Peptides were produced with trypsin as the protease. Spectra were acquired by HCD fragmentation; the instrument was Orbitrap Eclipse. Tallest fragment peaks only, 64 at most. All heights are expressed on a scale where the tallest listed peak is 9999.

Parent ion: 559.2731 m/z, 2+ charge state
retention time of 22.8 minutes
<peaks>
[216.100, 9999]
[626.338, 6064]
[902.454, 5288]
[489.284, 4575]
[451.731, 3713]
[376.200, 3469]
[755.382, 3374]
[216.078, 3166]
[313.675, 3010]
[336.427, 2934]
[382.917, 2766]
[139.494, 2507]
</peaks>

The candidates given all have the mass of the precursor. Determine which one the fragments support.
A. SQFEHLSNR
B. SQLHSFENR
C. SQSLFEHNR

A

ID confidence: 0.99
Assigned peaks: y3 +SNR (376.200) | y4 +L (489.284) | y5 +H (626.338) | y5²⁺ (313.675) | y6 +E (755.382) | y7 +F (902.454) | y7²⁺ (451.731) | b2 +SQ (216.100)